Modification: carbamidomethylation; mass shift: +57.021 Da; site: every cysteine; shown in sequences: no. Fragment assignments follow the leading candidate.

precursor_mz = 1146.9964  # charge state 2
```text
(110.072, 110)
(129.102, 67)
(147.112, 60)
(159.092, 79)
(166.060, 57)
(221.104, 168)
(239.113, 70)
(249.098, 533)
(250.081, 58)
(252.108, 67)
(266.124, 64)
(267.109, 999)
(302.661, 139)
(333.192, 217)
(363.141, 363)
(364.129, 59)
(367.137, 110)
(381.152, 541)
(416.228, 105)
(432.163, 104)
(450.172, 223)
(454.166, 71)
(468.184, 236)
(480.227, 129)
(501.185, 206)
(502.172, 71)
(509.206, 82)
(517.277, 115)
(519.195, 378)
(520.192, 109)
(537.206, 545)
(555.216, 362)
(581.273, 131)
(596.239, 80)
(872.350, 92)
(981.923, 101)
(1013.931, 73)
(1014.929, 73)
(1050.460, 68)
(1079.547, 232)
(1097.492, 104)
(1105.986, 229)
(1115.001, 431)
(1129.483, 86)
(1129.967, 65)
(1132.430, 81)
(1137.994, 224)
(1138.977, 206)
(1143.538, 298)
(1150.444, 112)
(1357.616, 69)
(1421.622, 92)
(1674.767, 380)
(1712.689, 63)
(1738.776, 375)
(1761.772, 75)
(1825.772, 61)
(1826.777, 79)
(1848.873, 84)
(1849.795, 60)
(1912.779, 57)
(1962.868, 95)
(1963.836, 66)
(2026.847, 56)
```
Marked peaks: 110.072 is imm. H | 129.102 is y1-H2O | 147.112 is y1 | 159.092 is imm. W | 239.113 is a2 | 249.098 is b2-H2O | 252.108 is HN internal | 267.109 is b2 | 333.192 is y2 | 363.141 is b3-H2O | 364.129 is b3-NH3 | 381.152 is b3 | 416.228 is y3-CH4SO | 450.172 is b4-H2O | 468.184 is b4 | 480.227 is y3 | 509.206 is b9-H2O++ | 517.277 is y4-CH4SO | 537.206 is b5-H2O | 555.216 is b5 | 581.273 is y4 | 872.350 is b8 | 1013.931 is y16++ | 1079.547 is y8-CH4SO | 1132.430 is b10-H2O | 1137.994 is parent-H2O++ | 1143.538 is y8 | 1150.444 is b10 | 1421.622 is y10 | 1674.767 is y13-CH4SO | 1712.689 is b14 | 1738.776 is y13 | 1825.772 is y14 | 1826.777 is y14 isotope | 1962.868 is y16-CH4SO | 2026.847 is y16
Sequence: EHNSSPGYYDGRYWTM(ox)WK
P(correct): 0.99
Formula: C104H137N27O31S | Mass error: +3.8 ppm | Matched intensity: 69% | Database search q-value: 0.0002 | Order taken from the database: E1-H2, P6-Y8, Y9-D10, G11-W14

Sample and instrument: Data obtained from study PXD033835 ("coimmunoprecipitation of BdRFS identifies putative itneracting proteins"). The specimen is from Brachypodium distachyon. Sample conditions: material: leaf; health: healthy; extract: co-immunoprecipitation eluate, in-gel trypsin digest. Digestion enzyme: trypsin. For these measurements the instrument was Q Exactive HF and fragmentation was done by HCD.